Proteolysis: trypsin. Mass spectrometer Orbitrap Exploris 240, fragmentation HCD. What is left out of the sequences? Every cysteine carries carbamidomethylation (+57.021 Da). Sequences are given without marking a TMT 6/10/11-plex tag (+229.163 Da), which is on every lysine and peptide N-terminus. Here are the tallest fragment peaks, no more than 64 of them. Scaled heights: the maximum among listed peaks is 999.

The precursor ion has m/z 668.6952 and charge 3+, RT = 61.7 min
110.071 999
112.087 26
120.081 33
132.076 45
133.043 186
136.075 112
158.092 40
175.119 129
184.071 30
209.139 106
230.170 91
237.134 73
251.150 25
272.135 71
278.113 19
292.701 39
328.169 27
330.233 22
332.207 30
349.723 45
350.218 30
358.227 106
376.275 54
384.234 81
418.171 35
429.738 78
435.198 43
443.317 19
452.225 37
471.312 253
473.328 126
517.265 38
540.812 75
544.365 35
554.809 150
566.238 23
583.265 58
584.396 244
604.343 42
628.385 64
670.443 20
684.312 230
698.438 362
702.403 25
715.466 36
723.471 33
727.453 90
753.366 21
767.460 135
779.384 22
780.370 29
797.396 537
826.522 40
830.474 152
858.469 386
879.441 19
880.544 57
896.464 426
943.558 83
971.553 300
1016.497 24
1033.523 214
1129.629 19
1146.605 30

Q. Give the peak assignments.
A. 175.119 [y1+], 452.225 [y3+], 583.265 [y4+], 684.312 [y5+], 797.396 [y6+], 896.464 [y7+], 1033.523 [y8+], 517.265 [y8++], 1146.605 [y9+], 358.227 [b1+], 471.312 [b2+], 584.396 [b3+], 698.438 [b4+], 858.469 [b5+], 971.553 [b6+], 554.809 [b7++], 604.343 [b8++], 158.092 [y1-NH3+], 272.135 [y2-NH3+], 435.198 [y3-NH3+], 566.238 [y4-NH3+], 779.384 [y6-H2O+], 780.370 [y6-NH3+], 879.441 [y7-NH3+], 1016.497 [y8-NH3+], 702.403 [b10-H2O++], 330.233 [a1+], 443.317 [a2+], 670.443 [a4+], 830.474 [a5+], 943.558 [a6+], 209.139 [int. HV-CO], 237.134 [int. HV], 251.150 [int. LH], 278.113 [int. YN], 350.218 [int. LHV], 110.071 [imm. H], 112.087 [imm. R-NH3], 133.043 [imm. C(cam)], 136.075 [imm. Y], 230.170 [cleaved tag]

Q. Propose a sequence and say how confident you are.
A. QLLNCLHVITMYNR - firm
Likely also present: LDAVVVSTDYGLAPK, charge 3, m/z 669.39; its peaks: 376.275 [y1+], 473.328 [y2+], 544.365 [y3+], 628.385 [b4+], 727.453 [b5+], 826.522 [b6+], 1129.629 [b9+]